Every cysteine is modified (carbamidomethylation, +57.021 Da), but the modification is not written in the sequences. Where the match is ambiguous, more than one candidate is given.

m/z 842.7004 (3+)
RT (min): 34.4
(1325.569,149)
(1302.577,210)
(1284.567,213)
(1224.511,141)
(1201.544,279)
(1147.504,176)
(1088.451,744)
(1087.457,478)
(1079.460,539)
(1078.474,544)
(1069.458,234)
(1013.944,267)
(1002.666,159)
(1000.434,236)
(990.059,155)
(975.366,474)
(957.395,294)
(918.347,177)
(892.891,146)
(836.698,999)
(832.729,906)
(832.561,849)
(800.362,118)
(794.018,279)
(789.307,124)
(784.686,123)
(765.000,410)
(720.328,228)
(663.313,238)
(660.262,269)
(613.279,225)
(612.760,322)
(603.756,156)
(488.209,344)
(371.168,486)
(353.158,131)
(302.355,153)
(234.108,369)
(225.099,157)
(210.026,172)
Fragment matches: 234.108: y2, 371.168: y3, 1000.434: y8, 1087.457: y9, 1224.511: y10, 612.760: y10^2, 1325.569: y11, 488.209: b4, 660.262: b6, 789.307: b7, 918.347: b8, 975.366: b9, 1088.451: b10, 1201.544: b11, 1302.577: b12, 720.328: b13^2, 892.891: b16^2, 957.395: b17^2, 1013.944: b18^2, 1078.474: b19^2, 353.158: y3-18, 1069.458: y9-18, 603.756: y10-18^2, 1284.567: b12-18, 836.698: parent-18^3, 225.099: internal HS
Leading candidate: TRDDGDEEGLLTHSEEELEHSQ [0.99]
Modifications: none; Formula: C101H156N30O46; Calculated monoisotopic mass: 2525.0790 Da; Intensity explained: 64%; Taxon: Homo sapiens; Observed mass: 2525.079 Da; Cleavage: one end was not made by the enzyme; Residues the ladder does not order: T1-D4, G5-D6, S21-Q22

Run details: The biological source of the sample is Homo sapiens. The proteins were cleaved with trypsin.